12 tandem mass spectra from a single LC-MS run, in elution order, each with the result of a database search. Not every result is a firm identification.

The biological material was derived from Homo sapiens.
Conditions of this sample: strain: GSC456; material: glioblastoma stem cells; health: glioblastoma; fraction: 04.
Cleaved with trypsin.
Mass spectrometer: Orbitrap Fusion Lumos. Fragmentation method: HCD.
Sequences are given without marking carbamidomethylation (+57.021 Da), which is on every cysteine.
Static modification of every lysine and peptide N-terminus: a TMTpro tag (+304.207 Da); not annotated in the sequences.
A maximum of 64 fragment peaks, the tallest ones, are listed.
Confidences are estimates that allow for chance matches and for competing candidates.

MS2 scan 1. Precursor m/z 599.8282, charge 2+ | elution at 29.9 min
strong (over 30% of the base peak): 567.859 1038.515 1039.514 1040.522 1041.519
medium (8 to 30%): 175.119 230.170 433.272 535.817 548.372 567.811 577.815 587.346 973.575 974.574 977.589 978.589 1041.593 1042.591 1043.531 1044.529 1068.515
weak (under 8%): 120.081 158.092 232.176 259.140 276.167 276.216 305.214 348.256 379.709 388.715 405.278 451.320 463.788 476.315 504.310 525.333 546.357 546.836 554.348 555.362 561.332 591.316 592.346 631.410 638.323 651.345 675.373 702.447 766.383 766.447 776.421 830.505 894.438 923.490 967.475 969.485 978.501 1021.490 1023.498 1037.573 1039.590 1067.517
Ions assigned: y1 +R 175.119 | y2 +T 276.167 | y5 +NTF 638.323 | y6 +Q 766.383 | b1 +Q 433.272 | b2 +Q 561.332 | b3 +N 675.373 | b4 +T 776.421 | b5 +F 923.490 | y1-NH3 158.092 | y2-NH3 259.140 | a1 405.278 | prec-NH3(2+) 591.316 | imm F 120.081 | whole tag 305.214
Candidates:
- QQNTFTR (0.80)

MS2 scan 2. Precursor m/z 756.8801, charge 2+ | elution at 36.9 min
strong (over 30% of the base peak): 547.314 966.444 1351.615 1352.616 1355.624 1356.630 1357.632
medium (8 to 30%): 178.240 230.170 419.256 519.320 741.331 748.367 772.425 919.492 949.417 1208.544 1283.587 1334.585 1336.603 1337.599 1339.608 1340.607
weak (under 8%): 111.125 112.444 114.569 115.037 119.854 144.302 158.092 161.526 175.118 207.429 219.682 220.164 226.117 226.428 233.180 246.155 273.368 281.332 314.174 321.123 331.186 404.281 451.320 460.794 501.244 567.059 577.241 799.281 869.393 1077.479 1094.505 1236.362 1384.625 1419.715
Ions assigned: y1 +R 175.118 | y5 741.331 | y6 +Q 869.393 | y7 +P 966.444 | y8 +Q 1094.505 | b1 +N 419.256 | b2 +Q 547.314 | b4 +PQ 772.425 | b5 +F 919.492 | y1-NH3 158.092 | y2-NH3 321.123 | y4-NH3 577.241 | y7-NH3 949.417 | y8-NH3 1077.479 | a2 519.320 | prec-NH3(2+) 748.367 | int QPQF 501.244
Candidates:
- NQPQFQQM[+31.9898]R (0.90)
Mods: dioxidation on M8; Protein match: UV excision repair protein RAD23 homolog B (RAD23B, P54727)

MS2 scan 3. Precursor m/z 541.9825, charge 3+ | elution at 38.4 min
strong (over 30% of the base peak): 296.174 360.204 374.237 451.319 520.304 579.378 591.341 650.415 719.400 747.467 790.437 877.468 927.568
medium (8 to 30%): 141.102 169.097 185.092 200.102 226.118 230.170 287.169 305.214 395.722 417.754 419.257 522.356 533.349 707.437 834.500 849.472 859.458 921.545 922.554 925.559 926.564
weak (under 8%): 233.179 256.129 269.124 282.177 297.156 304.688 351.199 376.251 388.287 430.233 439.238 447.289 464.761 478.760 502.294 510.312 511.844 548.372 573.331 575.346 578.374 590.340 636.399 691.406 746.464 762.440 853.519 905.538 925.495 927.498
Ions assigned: y1 +K 451.319 | y2 +A 522.356 | y3 +G 579.378 | y4 +A 650.415 | y5 +P 747.467 | y5(2+) 374.237 | y6 +S 834.500 | y6(2+) 417.754 | y7 +A 905.538 | b1 +N 419.257 | b2 +T 520.304 | b3 +A 591.341 | b4 +Q 719.400 | b5 +A 790.437 | b6 +S 877.468 | b2-H2O 502.294 | b3-H2O 573.331 | b6-H2O 859.458 | a4 691.406 | a5 762.440 | a6 849.472 | int PA-CO 141.102 | int PA 169.097 | int SP 185.092 | int AQ 200.102 | int PAG 226.118 | int ASP 256.129 | int PAGA 297.156 | whole tag 305.214
Candidates:
- NTAQASPAGAK (0.99)
Mods: only the fixed ones; Protein match: Polyhomeotic-like protein 2 (PHC2, Q8IXK0)

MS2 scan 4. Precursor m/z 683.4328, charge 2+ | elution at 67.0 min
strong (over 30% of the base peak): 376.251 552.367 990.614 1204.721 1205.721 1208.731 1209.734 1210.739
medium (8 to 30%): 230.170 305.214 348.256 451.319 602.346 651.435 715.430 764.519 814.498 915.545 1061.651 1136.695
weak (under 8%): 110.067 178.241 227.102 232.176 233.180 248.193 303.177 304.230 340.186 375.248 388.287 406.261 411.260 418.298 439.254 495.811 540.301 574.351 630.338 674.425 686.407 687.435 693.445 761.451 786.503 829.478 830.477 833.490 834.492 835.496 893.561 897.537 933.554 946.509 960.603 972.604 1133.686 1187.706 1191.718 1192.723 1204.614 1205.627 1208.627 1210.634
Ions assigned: y1 +K 451.319 | y2 +T 552.367 | y3 +V 651.435 | y4 +L 764.519 | y5 +E 893.561 | y6 +P 990.614 | y6(2+) 495.811 | b1 +A 376.251 | b3 +PE 602.346 | b4 +L 715.430 | b5 +V 814.498 | b6 +T 915.545 | y6-H2O 972.604 | b6-H2O 897.537 | a1 348.256 | a3 574.351 | a4 687.435 | a5 786.503 | prec-H2O(2+) 674.425 | int PE 227.102 | int PEL 340.186 | int PELV 439.254 | int PELVT 540.301 | whole tag 305.214
Candidates:
- APELVTK (0.99)
Mods: only the fixed ones; Protein match: Unconventional myosin-XVIIIa (MYO18A, Q92614)

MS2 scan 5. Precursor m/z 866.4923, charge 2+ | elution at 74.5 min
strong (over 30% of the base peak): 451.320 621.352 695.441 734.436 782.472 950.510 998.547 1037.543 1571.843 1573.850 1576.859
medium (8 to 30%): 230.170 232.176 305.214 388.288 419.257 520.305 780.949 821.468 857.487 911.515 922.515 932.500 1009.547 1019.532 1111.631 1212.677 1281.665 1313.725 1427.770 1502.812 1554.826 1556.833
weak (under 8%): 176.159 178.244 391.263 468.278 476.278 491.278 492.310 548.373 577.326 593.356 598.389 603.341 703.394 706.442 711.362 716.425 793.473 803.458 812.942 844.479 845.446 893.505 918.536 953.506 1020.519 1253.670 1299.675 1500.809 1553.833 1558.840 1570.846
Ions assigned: y1 +K 451.320 | y2 +F 598.389 | y3 +P 695.441 | y4 +S 782.472 | y5 +E 911.515 | y6 +S 998.547 | y7 +L 1111.631 | y8 +T 1212.677 | y9 +T 1313.725 | b1 +N 419.257 | b2 +T 520.305 | b3 +T 621.352 | b4 +L 734.436 | b5 +S 821.468 | b6 +E 950.510 | b7 +S 1037.543 | b9 +PF 1281.665 | y5-H2O 893.505 | b3-H2O 603.341 | b4-H2O 716.425 | b5-H2O 803.458 | b6-H2O 932.500 | b7-H2O 1019.532 | b7-NH3 1020.519 | a1 391.263 | a2 492.310 | a3 593.356 | a4 706.442 | a5 793.473 | a6 922.515 | a7 1009.547 | a9 1253.670 | prec-H2O(2+) 857.487 | whole tag 305.214
Candidates:
- NTTLSESPFK (0.99)
Mods: only the fixed ones; Protein match: Inorganic pyrophosphatase (PPA1, Q15181)

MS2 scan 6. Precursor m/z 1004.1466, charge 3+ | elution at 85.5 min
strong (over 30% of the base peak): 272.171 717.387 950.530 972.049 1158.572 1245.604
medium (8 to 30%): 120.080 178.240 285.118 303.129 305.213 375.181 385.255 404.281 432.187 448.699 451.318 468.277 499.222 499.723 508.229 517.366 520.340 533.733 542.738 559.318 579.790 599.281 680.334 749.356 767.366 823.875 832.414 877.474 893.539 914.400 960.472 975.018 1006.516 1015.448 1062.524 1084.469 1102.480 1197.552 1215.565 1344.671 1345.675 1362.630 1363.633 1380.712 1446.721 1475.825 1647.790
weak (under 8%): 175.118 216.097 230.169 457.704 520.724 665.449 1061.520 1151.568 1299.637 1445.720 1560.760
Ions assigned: y1 +R 175.118 | y2 +P 272.171 | y3 +L 385.255 | y5 +SS 559.318 | y7 +GT 717.387 | y8 +D 832.414 | y9 +Q 960.472 | y10 +T 1061.520 | y11 +P 1158.572 | y11(2+) 579.790 | y12 +S 1245.604 | y13 +V 1344.671 | y14 +T 1445.720 | b3 +SCQ 680.334 | b4 +S 767.366 | b5 +M[+15.9949] 914.400 | b6 +T 1015.448 | b7 +S 1102.480 | b8 +L 1215.565 | b9 +F 1362.630 | b4-H2O 749.356 | b7-H2O 1084.469 | b8-CH4SO 1151.568 | b8-H2O 1197.552 | int QS 216.097 | int SNT-H2O 285.118 | int SNT 303.129 | imm F 120.080 | whole tag 305.213 | y10 13C 1062.524 | y13 13C 1345.675 | b9 13C 1363.633 | y14 13C 1446.721
Candidates:
- SCQSM[+15.9949]TSLFSNTVSPTQDGTSSLPR selected as M+2 (0.65)
- SCQSM[+15.9949]TSLFSN[+0.9840]TVSPTQDGTSSLPR selected as M+1 (0.30)
Protein match: Tetratricopeptide repeat protein 28 (TTC28, Q96AY4)

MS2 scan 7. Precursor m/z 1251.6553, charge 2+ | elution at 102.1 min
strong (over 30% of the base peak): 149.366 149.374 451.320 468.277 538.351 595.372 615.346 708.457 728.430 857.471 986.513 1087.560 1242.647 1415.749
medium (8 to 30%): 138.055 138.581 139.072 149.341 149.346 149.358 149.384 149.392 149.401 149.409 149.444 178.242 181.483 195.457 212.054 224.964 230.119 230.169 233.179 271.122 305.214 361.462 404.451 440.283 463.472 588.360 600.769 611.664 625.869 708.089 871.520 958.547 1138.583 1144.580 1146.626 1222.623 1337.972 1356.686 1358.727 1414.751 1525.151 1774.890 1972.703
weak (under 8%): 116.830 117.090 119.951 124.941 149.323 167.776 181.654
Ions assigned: y1 +K 451.320 | y2 +S 538.351 | y3 +G 595.372 | y4 +L 708.457 | y5 +Y 871.520 | y6 +S 958.547 | y8 +ST 1146.626 | y11 +GPN 1414.751 | b1 +Y 468.277 | b2 +F 615.346 | b3 +L 728.430 | b4 +E 857.471 | b5 +E 986.513 | b6 +T 1087.560 | b7 +G 1144.580 | a1 440.283 | prec-NH3(2+) 1242.647 | whole tag 305.214 | y11 13C 1415.749
Candidates:
- YFLEETGPNSTSYLGSK selected as M+1 (0.85)
- YFLEETGPN[+0.9840]STSYLGSK (0.10)
Mods: only the fixed ones; Protein match: Malonyl-CoA decarboxylase, mitochondrial (MLYCD, O95822)

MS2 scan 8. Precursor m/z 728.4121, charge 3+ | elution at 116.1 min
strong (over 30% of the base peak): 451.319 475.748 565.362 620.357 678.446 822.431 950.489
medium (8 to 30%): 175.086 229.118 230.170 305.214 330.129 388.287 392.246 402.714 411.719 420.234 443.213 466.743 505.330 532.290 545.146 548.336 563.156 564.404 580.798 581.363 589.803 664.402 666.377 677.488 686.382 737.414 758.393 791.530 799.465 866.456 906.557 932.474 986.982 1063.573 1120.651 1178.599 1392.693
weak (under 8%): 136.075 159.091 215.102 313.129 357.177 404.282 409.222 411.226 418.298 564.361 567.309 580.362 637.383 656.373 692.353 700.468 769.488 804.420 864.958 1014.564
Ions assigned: y1 +K 451.319 | y2 +N 565.362 | y3 +L 678.446 | y4 +L 791.530 | y5 +D 906.557 | y7 +DV 1120.651 | b1 +S 392.246 | b2 +L 505.330 | b3 +D 620.357 | b4 +W[+15.9949] 822.431 | b5 +Q 950.489 | b6 +I 1063.573 | b7 +D 1178.599 | b9 +VD 1392.693 | y2-NH3 548.336 | b4-H2O 804.420 | b5-H2O 932.474 | int DV 215.102 | int LD 229.118 | int DVD 330.129 | int QID 357.177 | int IDVD 443.213 | imm W 159.091 | whole tag 305.214
Candidates:
- SLDW[+15.9949]QIDVDLLNK (0.90)
Mods: oxidation on W4; Protein match: 26S proteasome non-ATPase regulatory subunit 6 (PSMD6, Q15008)

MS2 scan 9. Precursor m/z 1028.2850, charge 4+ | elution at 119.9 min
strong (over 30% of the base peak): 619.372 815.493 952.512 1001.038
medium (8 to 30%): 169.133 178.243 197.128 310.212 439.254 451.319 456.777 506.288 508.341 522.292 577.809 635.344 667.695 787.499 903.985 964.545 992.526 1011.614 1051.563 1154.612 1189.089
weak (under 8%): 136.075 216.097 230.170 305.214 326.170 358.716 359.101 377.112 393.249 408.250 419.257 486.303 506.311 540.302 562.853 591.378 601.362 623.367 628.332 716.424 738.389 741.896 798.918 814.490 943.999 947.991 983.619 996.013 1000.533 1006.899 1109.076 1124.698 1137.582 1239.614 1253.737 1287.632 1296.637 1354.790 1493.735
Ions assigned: y1 +K 451.319 | y2 +G 508.341 | y3 +D 623.367 | y4 +D 738.389 | y7 +PYR 1154.612 | y7(2+) 577.809 | y8(2+) +T 628.332 | y10(2+) +NL 741.896 | y11(2+) +N 798.918 | y13(2+) +PL 903.985 | y14(2+) +P 952.512 | y14(3+) 635.344 | y15(2+) +P 1001.038 | y15(3+) 667.695 | y16(2+) +T 1051.563 | y17(2+) +D 1109.076 | y18(2+) +C 1189.089 | y19(2+) +T 1239.614 | y20(2+) +N 1296.637 | b1 +N 419.257 | b2 +S 506.288 | b3 +L 619.372 | b4 +P 716.424 | b5 +V 815.493 | b7 +PV 1011.614 | b8 +L 1124.698 | b9 +E 1253.737 | b10 +T 1354.790 | y7-NH3 1137.582 | y14-NH3(2+) 943.999 | y15-NH3(2+) 992.526 | y20-H2O(2+) 1287.632 | b3-H2O 601.362 | a3 591.378 | a5 787.499 | a7 983.619 | int PV-CO 169.133 | int PV 197.128 | int NT 216.097 | int LPV 310.212 | int TCD-H2O 359.101 | int TCD 377.112 | int PVPV 393.249 | int PVLE 439.254 | int PVLET 540.302 | imm Y 136.075 | whole tag 305.214
Candidates:
- NSLPVPVLETYNTCDTPPPLNNLTPYRDDGK selected as M+1 (0.99)
Mods: only the fixed ones; Protein match: Actin-binding protein WASF2 (WASF2, Q9Y6W5)

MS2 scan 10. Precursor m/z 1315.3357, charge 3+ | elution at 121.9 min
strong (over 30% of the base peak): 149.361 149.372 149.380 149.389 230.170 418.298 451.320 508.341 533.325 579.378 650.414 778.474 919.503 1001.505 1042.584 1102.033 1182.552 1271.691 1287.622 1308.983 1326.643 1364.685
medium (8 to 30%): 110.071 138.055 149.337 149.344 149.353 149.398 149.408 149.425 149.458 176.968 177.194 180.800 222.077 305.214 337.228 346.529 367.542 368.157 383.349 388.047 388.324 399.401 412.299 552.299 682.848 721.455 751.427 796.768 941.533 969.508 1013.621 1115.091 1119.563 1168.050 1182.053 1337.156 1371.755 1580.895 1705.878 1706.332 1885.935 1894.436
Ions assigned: y1 +K 451.320 | y2 +G 508.341 | y3 +A 579.378 | y4 +A 650.414 | y5 +A 721.455 | y6 +G 778.474 | y7 +Y 941.533 | y8 +T 1042.584 | y10 +TQ 1271.691 | y13 +PLV 1580.895 | y19(2+) 1119.563 | b1 +L 418.298 | b2 +D 533.325 | b6 919.503 | b10 1364.685 | b13 +ILD 1705.878 | b18(2+) 1102.033 | b19(2+) +C 1182.053 | imm H 110.071 | whole tag 305.214 | b19(2+) 13C 1182.552
Candidates:
- LDGSLETTNEILDSASHDCPLVTQTYGAAAGK selected as M+1 (0.99)
Mods: only the fixed ones; Protein match: WD repeat domain phosphoinositide-interacting protein 2 (WIPI2, Q9Y4P8)

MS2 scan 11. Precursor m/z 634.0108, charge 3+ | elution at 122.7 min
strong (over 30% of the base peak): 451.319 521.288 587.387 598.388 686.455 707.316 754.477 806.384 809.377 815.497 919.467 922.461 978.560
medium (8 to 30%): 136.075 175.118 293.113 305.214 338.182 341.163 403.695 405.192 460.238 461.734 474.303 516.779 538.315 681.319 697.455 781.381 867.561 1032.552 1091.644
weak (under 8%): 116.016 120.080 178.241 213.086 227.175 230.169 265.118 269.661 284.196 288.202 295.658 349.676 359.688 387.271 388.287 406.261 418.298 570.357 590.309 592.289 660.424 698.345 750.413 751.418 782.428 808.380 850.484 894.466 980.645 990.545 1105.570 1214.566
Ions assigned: y1 +R 175.118 | y2 +I 288.202 | y3 +V 387.271 | y4 +S 474.303 | y5 +L 587.387 | y6 +V 686.455 | y7 +E 815.497 | y8 +Y 978.560 | y9 +I 1091.644 | b1 +T 406.261 | b2 +D 521.288 | b3 +C 681.319 | b4 +Q 809.377 | b5 +I 922.461 | b7 +YE 1214.566 | y5-NH3 570.357 | a4 781.381 | a5 894.466 | imm Y 136.075 | whole tag 305.214
Candidates:
- TDCQIYEVLSVIR (0.99)
Mods: only the fixed ones; Protein match: Dihydropyrimidinase-related protein 2 (DPYSL2, Q16555)

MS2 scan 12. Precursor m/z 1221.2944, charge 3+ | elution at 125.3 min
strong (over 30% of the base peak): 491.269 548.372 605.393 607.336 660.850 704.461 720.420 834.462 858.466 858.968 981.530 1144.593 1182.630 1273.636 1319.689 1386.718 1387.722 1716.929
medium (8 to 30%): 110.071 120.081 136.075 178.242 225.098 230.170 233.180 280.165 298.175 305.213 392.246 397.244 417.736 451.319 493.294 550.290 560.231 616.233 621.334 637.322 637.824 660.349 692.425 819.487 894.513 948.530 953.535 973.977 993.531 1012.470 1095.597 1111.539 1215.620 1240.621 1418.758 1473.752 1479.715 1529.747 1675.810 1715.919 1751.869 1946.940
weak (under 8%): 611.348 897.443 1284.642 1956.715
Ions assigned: y1 +K 451.319 | y2 +P 548.372 | y3 +G 605.393 | y4 +V 704.461 | y5 +D 819.487 | y6 +E 948.530 | y7 +F 1095.597 | y8 +S 1182.630 | y9 +H 1319.689 | y9(2+) 660.349 | y10 +V 1418.758 | y13 +PSI 1715.919 | y13(2+) 858.466 | y16(2+) +GNV 993.531 | b1 +S 392.246 | b2 +T 493.294 | b3 +N 607.336 | b4 +I 720.420 | b5 +N 834.462 | b6 +F 981.530 | b7 +Y 1144.593 | b8 +E 1273.636 | b9 +I 1386.718 | b10 +S 1473.752 | b12 +SD 1675.810 | a4 692.425 | a6 953.535 | int HS 225.098 | int PSI-H2O 280.165 | int PSI 298.175 | int VPSI 397.244 | int PSIVHS 621.334 | imm H 110.071 | imm F 120.081 | imm Y 136.075 | whole tag 305.213 | y9(2+) 13C 660.850 | y13(2+) 13C 858.968 | b9 13C 1387.722 | y13 13C 1716.929
Candidates:
- STNINFYEISSDGNVPSIVHSFEDVGPK selected as M+1 (0.98)
Mods: only the fixed ones; Protein match: Integrin alpha-2 (ITGA2, P17301)